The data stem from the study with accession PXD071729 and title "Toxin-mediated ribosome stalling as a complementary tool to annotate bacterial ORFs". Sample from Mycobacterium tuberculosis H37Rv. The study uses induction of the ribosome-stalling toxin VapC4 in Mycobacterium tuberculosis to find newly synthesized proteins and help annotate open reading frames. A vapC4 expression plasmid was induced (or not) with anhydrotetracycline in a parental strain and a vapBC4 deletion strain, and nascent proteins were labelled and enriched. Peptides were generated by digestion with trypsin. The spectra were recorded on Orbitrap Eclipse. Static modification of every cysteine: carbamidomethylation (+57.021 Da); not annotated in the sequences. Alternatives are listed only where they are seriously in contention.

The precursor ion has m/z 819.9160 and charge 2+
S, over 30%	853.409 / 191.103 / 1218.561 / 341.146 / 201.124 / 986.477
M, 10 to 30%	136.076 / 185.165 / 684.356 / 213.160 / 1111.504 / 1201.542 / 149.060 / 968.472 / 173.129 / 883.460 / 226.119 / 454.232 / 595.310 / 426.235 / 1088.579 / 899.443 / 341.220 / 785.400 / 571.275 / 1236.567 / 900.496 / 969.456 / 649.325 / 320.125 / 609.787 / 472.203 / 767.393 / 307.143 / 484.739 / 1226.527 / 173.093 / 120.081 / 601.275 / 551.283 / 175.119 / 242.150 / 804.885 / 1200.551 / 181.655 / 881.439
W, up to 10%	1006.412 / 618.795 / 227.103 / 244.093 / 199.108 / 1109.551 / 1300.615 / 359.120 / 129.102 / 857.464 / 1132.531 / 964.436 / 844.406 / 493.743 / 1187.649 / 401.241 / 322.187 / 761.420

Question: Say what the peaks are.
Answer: 191.103 y2, 213.160 b2, 341.220 b3, 571.275 b5, 684.356 b6, 785.400 b7, 899.443 b8, 986.477 b9, 1236.567 b11, 173.093 y2-H2O, 767.393 b7-H2O, 881.439 b8-H2O, 968.472 b9-H2O, 969.456 b9-NH3, 1132.531 b10-NH3, 1218.561 b11-H2O, 185.165 a2, 359.120 int. QDD, 401.241 int. SLVT, 472.203 int. LQDD, 136.076 imm. Y

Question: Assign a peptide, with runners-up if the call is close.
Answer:
#1 VLQDDLTNSYSLVTA (very strong)